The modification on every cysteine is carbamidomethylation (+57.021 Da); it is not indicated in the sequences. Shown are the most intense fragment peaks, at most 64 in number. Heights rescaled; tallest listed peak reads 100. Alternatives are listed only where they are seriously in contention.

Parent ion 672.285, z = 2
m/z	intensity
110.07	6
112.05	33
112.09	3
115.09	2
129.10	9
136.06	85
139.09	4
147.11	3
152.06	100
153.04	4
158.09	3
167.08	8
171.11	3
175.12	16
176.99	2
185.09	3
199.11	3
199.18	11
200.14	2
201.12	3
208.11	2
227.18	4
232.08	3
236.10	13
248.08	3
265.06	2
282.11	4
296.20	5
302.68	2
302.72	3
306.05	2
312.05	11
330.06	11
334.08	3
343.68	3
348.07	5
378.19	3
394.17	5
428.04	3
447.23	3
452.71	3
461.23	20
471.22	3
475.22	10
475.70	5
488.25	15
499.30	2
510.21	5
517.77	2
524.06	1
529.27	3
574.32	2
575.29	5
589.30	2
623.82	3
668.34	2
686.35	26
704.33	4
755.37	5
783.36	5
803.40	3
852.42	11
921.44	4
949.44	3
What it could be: {"IIS(ph)PS(ph)PTPSER": 0.99}
Calculated mass: 1342.5571 Da | Bond coverage: 6 of 10 | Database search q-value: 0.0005 | Source protein: Phosphatidate cytidylyltransferase (NCU03381, F5HDG6) | Species: Neurospora crassa | Neutral mass: 1342.555 Da | Residues the ladder does not order: P4-S5, P8-E10
Annotated peaks:
* 686.35 = y6+
* 175.12 = y1+
* 488.25 = y4+
* 852.42 = y8-H3PO4+
* 199.18 = a2+
* 510.21 = y9-H3PO4++
* 296.20 = b3-H3PO4+
* 394.17 = b3+
* 755.37 = y7-H3PO4+
* 475.70 = y8++
* 227.18 = b2+
* 343.68 = y6++
* 378.19 = y7-H3PO4++
* 158.09 = y1-NH3+
* 471.22 = y4-NH3+
* 112.09 = R-NH3 immonium
* 668.34 = y6-H2O+
* 589.30 = y5+

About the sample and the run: Taxon: Neurospora crassa. Recorded for this sample: strain: FGSC 2489; genotype: wild type; medium: Vogel's salts, pre-grown on 2% sucrose; treatment: cellobiose; dose: 0.5%; time: 2 minute; extract: IMAC phosphopeptide enrichment. Digestion of the proteins employed trypsin. The data come from Q Exactive.